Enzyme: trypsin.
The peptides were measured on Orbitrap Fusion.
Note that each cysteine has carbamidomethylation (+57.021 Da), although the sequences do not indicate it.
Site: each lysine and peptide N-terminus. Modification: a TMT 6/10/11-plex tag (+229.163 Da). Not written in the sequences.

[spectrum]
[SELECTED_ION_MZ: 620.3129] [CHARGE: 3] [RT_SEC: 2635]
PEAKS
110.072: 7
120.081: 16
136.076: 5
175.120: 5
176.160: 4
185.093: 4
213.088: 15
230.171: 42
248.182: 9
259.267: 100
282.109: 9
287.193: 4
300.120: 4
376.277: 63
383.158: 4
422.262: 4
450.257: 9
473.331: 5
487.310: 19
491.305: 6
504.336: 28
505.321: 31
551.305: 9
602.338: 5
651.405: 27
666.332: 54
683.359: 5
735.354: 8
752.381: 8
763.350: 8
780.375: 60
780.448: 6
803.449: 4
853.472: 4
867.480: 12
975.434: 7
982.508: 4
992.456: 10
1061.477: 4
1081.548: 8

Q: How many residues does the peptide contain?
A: Length: 12 residues.

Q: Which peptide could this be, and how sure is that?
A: GYTDNPDSEFQK, near certain

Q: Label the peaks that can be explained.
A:
376.277	y1
504.336	y2
651.405	y3
780.448	y4
867.480	y5
982.508	y6
287.193	b1
450.257	b2
551.305	b3
666.332	b4
780.375	b5
992.456	b7
487.310	y2-NH3
763.350	b5-NH3
975.434	b7-NH3
1061.477	b8-H2O
422.262	a2
752.381	a5
185.093	int(PD-CO)
213.088	int(PD)
282.109	int(PDS-H2O)
300.120	int(PDS)
120.081	F immonium
136.076	Y immonium
230.171	whole tag